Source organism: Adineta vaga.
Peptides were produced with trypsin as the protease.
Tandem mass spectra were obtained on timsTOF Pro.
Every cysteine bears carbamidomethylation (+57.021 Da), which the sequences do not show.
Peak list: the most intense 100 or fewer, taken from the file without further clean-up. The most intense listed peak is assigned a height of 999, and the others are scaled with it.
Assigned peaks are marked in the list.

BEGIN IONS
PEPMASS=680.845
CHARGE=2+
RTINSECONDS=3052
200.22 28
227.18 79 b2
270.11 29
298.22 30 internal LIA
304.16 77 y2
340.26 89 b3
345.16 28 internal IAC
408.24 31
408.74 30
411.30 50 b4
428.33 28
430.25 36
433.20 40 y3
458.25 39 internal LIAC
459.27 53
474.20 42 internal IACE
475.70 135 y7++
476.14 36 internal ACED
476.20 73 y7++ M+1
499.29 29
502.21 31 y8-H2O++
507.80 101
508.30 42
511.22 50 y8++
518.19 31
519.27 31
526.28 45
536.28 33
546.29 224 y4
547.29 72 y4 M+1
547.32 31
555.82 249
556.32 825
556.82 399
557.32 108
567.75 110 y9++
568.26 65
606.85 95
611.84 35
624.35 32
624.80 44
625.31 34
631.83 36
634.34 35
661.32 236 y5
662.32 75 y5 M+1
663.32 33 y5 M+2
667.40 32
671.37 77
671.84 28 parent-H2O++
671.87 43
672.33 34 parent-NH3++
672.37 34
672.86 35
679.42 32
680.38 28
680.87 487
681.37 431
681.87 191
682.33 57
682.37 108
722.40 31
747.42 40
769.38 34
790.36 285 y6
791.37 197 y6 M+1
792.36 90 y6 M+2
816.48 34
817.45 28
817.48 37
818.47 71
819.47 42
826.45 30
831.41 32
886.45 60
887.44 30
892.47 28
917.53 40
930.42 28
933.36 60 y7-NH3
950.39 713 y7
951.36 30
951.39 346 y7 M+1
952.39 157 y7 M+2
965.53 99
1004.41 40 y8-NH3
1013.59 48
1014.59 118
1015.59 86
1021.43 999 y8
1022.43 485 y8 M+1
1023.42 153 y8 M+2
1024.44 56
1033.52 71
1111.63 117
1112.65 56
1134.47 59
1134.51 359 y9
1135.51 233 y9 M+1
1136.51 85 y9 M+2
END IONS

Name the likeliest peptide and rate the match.
LLIACEDLEER, 99%

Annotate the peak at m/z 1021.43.
The annotation at m/z 1021.43 is y8, which stands for the last 8 residues (ACEDLEER), charge 1+.

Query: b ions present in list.
b2, b3 and b4.

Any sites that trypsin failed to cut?
The peptide contains none.

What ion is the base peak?
The ion observed at m/z 1021.43 is y8. It represents the last 8 residues (ACEDLEER), charge 1+.